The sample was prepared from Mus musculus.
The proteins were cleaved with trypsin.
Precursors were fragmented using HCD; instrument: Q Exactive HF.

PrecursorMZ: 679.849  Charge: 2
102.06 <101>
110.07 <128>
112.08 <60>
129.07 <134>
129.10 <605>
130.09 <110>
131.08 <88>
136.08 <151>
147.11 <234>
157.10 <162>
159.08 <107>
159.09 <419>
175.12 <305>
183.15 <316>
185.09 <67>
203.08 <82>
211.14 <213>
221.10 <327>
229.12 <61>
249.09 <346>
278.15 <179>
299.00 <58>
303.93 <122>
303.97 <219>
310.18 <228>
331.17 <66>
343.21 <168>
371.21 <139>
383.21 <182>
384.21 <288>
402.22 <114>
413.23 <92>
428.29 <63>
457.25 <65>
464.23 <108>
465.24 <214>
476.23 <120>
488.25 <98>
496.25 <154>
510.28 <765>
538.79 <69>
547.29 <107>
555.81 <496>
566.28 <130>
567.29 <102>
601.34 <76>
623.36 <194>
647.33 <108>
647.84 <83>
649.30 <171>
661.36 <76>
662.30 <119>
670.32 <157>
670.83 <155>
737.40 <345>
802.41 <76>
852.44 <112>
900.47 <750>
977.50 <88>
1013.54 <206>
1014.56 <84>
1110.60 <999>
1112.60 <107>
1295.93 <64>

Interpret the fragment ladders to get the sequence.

For precursor m/z 679.849 and charge 2+: neutral mass 1357.683 Da.

Series: y; read from: C-terminus; start: water plus a proton (19.018):
y1 175.12: +156.10 = R
y3 413.23: +238.11 = perhaps H + T (order unknown)
y4 510.28: +97.05 = P
y5 623.36: +113.08 = L/I
y6 737.40: +114.04 = N
y7 900.47: +163.07 = Y
y8 1013.54: +113.07 = L/I
y9 1110.60: +97.06 = P
Remaining mass between the last y ion and MH+: 248.09 = perhaps M(+15.99) + T (order unknown)

That gives [gap 248.09]PLYNLP[gap 238.11]R; these steps do not settle the rest. Read L as L or I.

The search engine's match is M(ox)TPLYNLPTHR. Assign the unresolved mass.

M(ox)T weighs 248.083, for the gap of 248.09.
TH weighs 238.107, for the gap of 238.11.
The peptide's calculated mass is 1357.681 Da.

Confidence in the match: secure
Matched peaks: 175.12: y1; 413.23: y3; 510.28: y4; 623.36: y5; 737.40: y6; 900.47: y7; 1013.54: y8; 1110.60: y9; 555.81: y9++; 249.09: b2; 547.29: y9-NH3++; 185.09: b2-CH4SO; 221.10: a2; 183.15: PL-CO internal; 211.14: PL internal; 488.25: PLYN internal; 601.34: PLYNL internal; 110.07: imm H; 136.08: imm Y